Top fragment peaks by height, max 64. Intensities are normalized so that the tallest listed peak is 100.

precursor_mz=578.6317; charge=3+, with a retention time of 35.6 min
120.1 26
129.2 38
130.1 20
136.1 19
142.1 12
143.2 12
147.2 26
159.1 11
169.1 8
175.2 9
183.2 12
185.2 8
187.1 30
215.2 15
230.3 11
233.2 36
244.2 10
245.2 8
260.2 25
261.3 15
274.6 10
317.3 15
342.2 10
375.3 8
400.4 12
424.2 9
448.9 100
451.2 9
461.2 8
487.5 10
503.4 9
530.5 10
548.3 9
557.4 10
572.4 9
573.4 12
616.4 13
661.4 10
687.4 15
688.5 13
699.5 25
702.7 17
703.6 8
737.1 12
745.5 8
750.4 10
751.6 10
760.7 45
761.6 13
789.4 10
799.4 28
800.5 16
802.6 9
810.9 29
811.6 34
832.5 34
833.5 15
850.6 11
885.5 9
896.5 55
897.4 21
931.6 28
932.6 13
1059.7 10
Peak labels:
* 129.2 = y1-H2O+
* 147.2 = y1+
* 187.1 = a2+
* 215.2 = b2+
* 260.2 = y2+
* 375.3 = y3+
* 503.4 = y4+
* 530.5 = y9++
* 616.4 = y5+
* 745.5 = y6+
* 760.7 = y13++
* 810.9 = y14++
* 832.5 = y7+
* 833.5 = y7+ iso1
* 931.6 = y8+
* 932.6 = y8+ iso1
* 1059.7 = y9+
Best candidate: LTDDETKVSELQDIK
Match confidence: high
Modifications: none
Formula: C73H124N18O30
Calculated monoisotopic mass: 1732.8731 Da
Explained intensity: 32%
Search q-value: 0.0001
From protein: Uncharacterized protein (A0A913XA20)
Residues the ladder does not order: D3-T6

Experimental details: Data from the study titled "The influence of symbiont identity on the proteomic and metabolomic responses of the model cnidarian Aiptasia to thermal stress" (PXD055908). The sample material stems from Exaiptasia diaphana. The sample: material: host tissue fraction (symbionts removed). Proteins were subjected to digestion with trypsin. Instrument used: Orbitrap Fusion Lumos. Fragmentation used: HCD. Low-resolution MS/MS; allow 0.5 m/z on fragment masses.